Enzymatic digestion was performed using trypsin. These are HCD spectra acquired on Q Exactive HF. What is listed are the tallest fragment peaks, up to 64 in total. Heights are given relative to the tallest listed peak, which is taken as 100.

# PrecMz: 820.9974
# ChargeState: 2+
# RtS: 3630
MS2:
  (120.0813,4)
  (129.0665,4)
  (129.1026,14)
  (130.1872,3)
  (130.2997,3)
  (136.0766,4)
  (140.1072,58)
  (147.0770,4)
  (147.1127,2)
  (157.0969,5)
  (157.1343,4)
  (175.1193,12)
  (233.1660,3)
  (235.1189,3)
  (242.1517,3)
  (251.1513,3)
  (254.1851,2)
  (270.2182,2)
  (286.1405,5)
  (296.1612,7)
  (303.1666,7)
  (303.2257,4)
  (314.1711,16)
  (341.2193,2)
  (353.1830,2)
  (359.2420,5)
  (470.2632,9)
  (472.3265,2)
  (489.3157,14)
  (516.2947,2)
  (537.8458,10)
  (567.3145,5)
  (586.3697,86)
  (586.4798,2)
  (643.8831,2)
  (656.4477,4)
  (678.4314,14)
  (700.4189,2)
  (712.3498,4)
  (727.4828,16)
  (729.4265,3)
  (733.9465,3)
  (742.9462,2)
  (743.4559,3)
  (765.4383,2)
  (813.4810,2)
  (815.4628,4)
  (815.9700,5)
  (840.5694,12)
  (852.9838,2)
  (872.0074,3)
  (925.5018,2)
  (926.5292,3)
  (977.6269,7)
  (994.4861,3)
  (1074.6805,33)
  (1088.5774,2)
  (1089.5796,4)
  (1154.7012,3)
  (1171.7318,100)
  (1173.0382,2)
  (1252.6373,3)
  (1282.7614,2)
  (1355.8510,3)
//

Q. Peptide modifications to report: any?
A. Yes. Mods: propionylation on K4.

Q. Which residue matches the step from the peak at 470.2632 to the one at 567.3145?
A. The separation is 97.0513, consistent with proline (P) at residue mass 97.0528.

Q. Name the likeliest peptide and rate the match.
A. GVEK(+56.03)PPHLAALILAR, probability 90%

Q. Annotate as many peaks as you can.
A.
a2 129.1026
b2 157.0969
y1 175.1193
int PH 235.1189
int HL 251.1513
b3 286.1405
int EK(+56.03)-H2O 296.1612
int EK(+56.03) 314.1711
y3 359.2420
b4 470.2632
y4 472.3265
y9++ 489.3157
int K(+56.03)PPH 516.2947
y10++ 537.8458
b5 567.3145
y11++ 586.3697
y6 656.4477
y12++ 678.4314
y7 727.4828
b14++ 733.9465
y13++ 742.9462
y8 840.5694
y9 977.6269
y10 1074.6805
y11-NH3 1154.7012
y11 1171.7318
b12 1282.7614
y12 1355.8510

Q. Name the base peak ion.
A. At m/z 1171.7318: y11, corresponding to the last 11 residues (PPHLAALILAR), charge 1+.

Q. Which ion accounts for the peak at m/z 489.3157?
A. It is y9++ at m/z 489.3157: the last 9 residues (HLAALILAR), charge 2+.

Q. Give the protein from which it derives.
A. N-acylneuraminate cytidylyltransferase (CMAS, Q8NFW8), residues 38 to 52.